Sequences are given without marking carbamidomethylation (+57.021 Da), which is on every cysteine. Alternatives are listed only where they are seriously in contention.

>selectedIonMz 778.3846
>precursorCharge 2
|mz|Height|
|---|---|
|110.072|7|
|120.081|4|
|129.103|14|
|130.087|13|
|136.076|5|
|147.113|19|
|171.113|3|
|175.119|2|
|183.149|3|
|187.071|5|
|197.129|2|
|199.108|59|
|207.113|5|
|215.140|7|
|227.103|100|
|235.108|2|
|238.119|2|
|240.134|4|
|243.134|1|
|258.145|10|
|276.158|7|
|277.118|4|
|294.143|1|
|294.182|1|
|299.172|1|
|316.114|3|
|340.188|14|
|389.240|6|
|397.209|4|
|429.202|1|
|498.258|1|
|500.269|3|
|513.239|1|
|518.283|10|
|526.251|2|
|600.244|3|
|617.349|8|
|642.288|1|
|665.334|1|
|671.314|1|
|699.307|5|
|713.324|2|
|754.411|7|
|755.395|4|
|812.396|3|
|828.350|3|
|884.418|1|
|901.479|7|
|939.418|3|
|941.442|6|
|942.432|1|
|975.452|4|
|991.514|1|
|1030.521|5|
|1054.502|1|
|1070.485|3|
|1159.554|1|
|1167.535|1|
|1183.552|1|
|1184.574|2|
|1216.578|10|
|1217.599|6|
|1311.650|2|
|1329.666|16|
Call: PEIGEEFHVELEK
Match confidence: confident, 99%
Modified residues: none
Molecular formula: C70H106N16O24
Cleavages seen: 11 of 12
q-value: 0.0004
Source protein: Pyruvate carboxylase (SMACR_05967, A0A8S8ZUM7)
Position in protein: 1011-1023
Neutral mass: 1554.755 Da
Peak identities:
m/z 227.103: b2
m/z 199.108: a2
m/z 147.113: y1
m/z 1329.666: y11
m/z 129.103: y1-18
m/z 340.188: b3
m/z 130.087: y1-17
m/z 258.145: y2-18
m/z 518.283: y4
m/z 1216.578: y10
m/z 617.349: y5
m/z 901.479: y7
m/z 110.072: H immonium
m/z 215.140: internal EI-28
m/z 276.158: y2
m/z 754.411: y6
m/z 389.240: y3
m/z 187.071: internal GE
m/z 1030.521: y8
m/z 120.081: F immonium
m/z 397.209: b4
m/z 277.118: internal EF
m/z 500.269: y4-18
m/z 316.114: internal GEE
m/z 939.418: b8
m/z 171.113: internal IG
m/z 526.251: b5
m/z 1311.650: y11-18
m/z 1159.554: y9
m/z 243.134: internal EI
m/z 665.334: y11(2+)
m/z 1167.535: b10
m/z 498.258: a5

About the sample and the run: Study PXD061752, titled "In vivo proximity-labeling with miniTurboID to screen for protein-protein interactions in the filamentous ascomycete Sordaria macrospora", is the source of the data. Species of origin: Sordaria macrospora. The sample: material: mycelium, biotin affinity-enriched proteins; medium: Biomalt maize medium. Cleavage enzyme: trypsin. Spectra from Q Exactive HF. Fragment peaks have been charge-reduced to 1+ wherever their charge could be determined.